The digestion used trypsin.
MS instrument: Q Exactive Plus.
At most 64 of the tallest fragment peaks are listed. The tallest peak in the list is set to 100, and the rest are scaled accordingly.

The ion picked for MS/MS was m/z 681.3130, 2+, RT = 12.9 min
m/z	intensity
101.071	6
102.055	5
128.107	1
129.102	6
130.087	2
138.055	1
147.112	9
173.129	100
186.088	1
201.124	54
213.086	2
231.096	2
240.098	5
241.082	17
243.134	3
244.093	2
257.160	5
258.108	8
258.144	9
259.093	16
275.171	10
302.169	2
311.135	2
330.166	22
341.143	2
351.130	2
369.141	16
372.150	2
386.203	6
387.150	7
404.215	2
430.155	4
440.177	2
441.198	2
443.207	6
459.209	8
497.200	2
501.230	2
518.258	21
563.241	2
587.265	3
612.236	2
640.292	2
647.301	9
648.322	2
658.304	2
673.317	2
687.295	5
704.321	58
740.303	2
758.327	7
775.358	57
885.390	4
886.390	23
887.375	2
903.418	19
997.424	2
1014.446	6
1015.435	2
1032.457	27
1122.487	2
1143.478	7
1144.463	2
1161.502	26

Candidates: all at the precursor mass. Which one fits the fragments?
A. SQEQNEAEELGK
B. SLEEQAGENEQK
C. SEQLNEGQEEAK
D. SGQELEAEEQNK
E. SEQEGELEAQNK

Answer: B
Matched b and y ions by option: 1 for A, 15 for B, 5 for C, 3 for D and 1 for E.

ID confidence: secure, 99%
Fragment assignments: 147.112 y1 | 275.171 y2 | 404.215 y3 | 518.258 y4 | 647.301 y5 | 704.321 y6 | 775.358 y7 | 903.418 y8 | 1032.457 y9 | 1161.502 y10 | 201.124 b2 | 330.166 b3 | 459.209 b4 | 587.265 b5 | 658.304 b6 | 129.102 y1-18 | 130.087 y1-17 | 257.160 y2-18 | 258.144 y2-17 | 386.203 y3-18 | 501.230 y4-17 | 687.295 y6-17 | 758.327 y7-17 | 886.390 y8-17 | 443.207 y8-18^2 | 1014.446 y9-18 | 1015.435 y9-17 | 441.198 b4-18 | 640.292 b6-18 | 173.129 a2 | 302.169 a3 | 231.096 int(EE-28) | 240.098 int(EQ-18) | 241.082 int(EE-18) | 243.134 int(LE) | 244.093 int(EN) | 258.108 int(EQ) | 259.093 int(EE) | 369.141 int(EEQ-18) | 372.150 int(NEQ) | 387.150 int(EEQ) | 430.155 int(GENE) | 101.071 Q immonium | 102.055 E immonium